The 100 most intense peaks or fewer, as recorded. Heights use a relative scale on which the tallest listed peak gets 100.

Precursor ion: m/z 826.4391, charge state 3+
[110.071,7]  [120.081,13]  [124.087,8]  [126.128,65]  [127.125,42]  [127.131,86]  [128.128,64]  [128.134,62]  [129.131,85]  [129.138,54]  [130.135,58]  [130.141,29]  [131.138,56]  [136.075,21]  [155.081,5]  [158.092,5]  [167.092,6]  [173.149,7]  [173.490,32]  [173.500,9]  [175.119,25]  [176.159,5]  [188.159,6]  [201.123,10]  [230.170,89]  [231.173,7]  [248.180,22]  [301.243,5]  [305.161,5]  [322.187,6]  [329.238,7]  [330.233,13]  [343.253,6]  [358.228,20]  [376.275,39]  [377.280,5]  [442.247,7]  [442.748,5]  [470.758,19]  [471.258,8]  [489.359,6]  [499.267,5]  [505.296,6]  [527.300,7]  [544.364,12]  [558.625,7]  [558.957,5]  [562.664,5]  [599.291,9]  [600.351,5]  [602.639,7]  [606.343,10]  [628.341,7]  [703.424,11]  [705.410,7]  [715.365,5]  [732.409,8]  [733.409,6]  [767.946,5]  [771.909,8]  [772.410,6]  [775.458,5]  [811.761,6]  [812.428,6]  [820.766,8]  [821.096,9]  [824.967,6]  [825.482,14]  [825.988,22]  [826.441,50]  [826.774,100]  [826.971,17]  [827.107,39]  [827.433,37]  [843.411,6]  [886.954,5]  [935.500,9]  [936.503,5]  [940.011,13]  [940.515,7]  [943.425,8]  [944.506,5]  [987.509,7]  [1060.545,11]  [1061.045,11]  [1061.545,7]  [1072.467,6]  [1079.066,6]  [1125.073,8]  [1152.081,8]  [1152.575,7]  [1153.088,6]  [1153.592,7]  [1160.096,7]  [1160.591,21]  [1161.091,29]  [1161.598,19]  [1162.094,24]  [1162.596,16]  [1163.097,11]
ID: [TMT6plex]-QFTVTELK[TMT6plex]ENTEYNFR (99%)
Mods: a TMT 6/10/11-plex tag on the N-terminus and a TMT 6/10/11-plex tag on K8
Chemical formula: C106[13C]8H175N25[15N]2O34
Calculated mass: 2476.3004 Da
Matched intensity: 66%
Cleavages seen: 11 of 15
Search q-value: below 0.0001
Measured neutral mass: 2476.295 Da
Residues the ladder does not order: T5-E6, N10-E12, Y13-N14
Fragment annotation: precursor^3 isotope 826.774 | whole tag 230.170 | reporter 127.131 | reporter 129.131 | reporter 126.128 | reporter 128.128 | reporter 128.134 | reporter 130.135 | reporter 131.138 | reporter 129.138 | precursor^3 826.441 | reporter 127.125 | precursor^3 2nd isotope 827.107 | reporter 130.141 | y1 175.119 | Imm-Y 136.075 | b1 358.228 | b12^2 940.011 | a1 330.233 | Imm-F 120.081 | y15^2 1060.545 | y15^2 isotope 1061.045 | b8^2 703.424 | b3 606.343 | b6 935.500 | y4 599.291 | precursor-17^3 isotope 821.096 | y10^2 771.909 | y7 943.425 | precursor-17^3 820.766 | b12^2 isotope 940.515 | y15^2 2nd isotope 1061.545 | b4 705.410 | whole tag isotope 231.173 | y10^2 isotope 772.410 | y8 1072.467 | b2 505.296 | y2 322.187 | y9^2 715.365 | y1-17 158.092 | y12^2 886.954 | b6 isotope 936.503 | b9^2 767.946 | y2-17 305.161

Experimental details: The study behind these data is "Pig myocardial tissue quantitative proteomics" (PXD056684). Sample organism: Sus scrofa domesticus. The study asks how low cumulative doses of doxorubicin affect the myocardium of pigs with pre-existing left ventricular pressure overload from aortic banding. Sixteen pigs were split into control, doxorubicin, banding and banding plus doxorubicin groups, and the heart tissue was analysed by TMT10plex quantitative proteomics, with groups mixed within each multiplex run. The sample: strain: Large White; material: myocardial tissue. The proteins underwent trypsin digestion. Fragment spectra were generated by HCD and measured on Orbitrap Fusion.